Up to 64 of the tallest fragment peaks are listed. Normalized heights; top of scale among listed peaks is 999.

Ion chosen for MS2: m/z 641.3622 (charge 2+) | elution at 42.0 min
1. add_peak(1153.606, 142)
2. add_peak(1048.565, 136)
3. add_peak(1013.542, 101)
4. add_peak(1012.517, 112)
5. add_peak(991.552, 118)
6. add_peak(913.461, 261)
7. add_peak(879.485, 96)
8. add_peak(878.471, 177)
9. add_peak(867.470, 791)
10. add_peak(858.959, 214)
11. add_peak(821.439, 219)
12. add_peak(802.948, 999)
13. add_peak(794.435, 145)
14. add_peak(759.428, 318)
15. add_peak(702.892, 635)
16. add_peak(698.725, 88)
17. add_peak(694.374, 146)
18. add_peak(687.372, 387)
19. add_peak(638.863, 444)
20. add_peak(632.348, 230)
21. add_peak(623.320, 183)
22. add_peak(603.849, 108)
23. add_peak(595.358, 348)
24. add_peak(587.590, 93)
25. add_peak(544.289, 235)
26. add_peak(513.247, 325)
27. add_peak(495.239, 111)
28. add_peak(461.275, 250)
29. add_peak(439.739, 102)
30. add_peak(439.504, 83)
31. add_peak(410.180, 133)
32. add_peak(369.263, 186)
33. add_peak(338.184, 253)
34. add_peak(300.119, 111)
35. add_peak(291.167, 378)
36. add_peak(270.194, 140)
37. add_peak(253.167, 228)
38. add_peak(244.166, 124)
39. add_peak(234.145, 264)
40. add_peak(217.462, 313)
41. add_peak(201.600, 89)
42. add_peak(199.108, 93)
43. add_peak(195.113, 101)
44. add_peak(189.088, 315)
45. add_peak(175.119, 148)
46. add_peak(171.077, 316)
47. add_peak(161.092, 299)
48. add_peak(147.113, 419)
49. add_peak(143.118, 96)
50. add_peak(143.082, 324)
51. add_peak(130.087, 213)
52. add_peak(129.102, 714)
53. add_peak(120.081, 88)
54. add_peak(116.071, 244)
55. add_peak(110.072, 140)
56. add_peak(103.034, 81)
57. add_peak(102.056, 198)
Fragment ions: {"imm. E": 102.056, "y1-18": 129.102, "y1-17": 130.087, "y1": 147.113, "y2": 234.145, "b2-17": 253.167, "b2": 270.194, "y3": 291.167, "b3": 369.263, "b8^2": 439.739, "y5": 461.275, "b5": 595.358, "precursor-18^2": 632.348, "y7": 687.372, "b7": 821.439, "b8": 878.471, "y9": 913.461, "b9": 991.552, "y10": 1012.517, "b10": 1048.565}
Peptide matches:
* LRVPEPEGLGSK (99%)
Calculated mass: 1280.7089 Da
Matched intensity: 37%
Bond coverage: 8 of 11
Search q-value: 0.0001
Protein: Isoform PLEC-1A of Plectin (Plec, Q9QXS1-3)
Neutral mass: 1280.710 Da
Order not fixed by the main ion series: L1-R2, P4-E5, P6-E7

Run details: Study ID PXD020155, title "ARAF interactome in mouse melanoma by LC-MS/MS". Sampled organism(s): Mus musculus. Sample details: strain: NRAS-mutated mouse melanoma cells; material: cultured melanoma cells; medium: HAM F-12 with 10% fetal bovine serum; extract: anti-ARAF immunoprecipitation, on-bead tryptic digest. The proteins underwent trypsin digestion. Peptides were fragmented with HCD and the spectra were recorded on Q Exactive HF-X.